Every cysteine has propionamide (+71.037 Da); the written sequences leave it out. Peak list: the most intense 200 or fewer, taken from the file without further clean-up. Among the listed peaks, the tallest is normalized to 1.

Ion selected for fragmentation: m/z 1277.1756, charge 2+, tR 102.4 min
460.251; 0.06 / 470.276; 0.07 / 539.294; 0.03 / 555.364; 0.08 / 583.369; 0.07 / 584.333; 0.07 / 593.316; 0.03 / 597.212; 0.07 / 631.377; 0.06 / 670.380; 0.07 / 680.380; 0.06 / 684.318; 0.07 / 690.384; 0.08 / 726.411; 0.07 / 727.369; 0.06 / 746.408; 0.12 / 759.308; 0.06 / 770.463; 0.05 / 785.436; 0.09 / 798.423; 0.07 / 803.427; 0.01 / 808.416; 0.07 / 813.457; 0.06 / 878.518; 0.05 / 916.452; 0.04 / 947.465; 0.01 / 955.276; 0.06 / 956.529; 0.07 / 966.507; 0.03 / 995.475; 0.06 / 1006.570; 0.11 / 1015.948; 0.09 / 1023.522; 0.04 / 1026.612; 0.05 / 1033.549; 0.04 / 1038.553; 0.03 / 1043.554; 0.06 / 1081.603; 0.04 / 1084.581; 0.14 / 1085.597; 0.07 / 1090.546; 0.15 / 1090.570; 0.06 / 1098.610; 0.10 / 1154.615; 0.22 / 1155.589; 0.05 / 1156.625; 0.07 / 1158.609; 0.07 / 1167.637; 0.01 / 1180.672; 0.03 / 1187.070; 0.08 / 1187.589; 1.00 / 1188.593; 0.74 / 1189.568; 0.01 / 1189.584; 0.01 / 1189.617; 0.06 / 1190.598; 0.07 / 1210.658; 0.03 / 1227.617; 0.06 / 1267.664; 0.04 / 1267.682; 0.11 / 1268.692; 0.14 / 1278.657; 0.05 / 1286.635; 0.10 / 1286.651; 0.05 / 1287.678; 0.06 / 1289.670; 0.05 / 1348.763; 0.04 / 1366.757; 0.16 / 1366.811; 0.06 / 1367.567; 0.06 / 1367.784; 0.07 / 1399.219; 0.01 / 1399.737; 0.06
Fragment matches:
- 631.38: y5
- 746.41: y6
- 1090.55: y10
- 1187.59: y11
- 1286.65: y12
- 1399.74: y13
- 470.28: b4
- 583.37: b5
- 1154.62: b10
- 1267.68: b11
- 1366.76: b12
- 727.37: y14-NH3++
- 1033.55: y19-H2O++
- 1348.76: b12-H2O
- 555.36: a5
- 1188.59: y11 iso1
- 1268.69: b11 iso1
Peptide matches: {"GLLWLLEEEALVPGASEDTLLER": "fairly high"}
Modified residues: none
Cleavages seen: 8 of 22
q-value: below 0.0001
Protein's organism: Homo sapiens
Observed mass: 2552.337 Da

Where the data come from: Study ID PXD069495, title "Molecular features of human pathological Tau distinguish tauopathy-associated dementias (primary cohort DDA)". The sample analysed here came from Homo sapiens. The sample: material: cerebral cortex; clinical group: Alzheimer disease; extract: sarkosyl-insoluble fraction. The proteins underwent trypsin digestion. Acquisition was done on timsTOF Pro.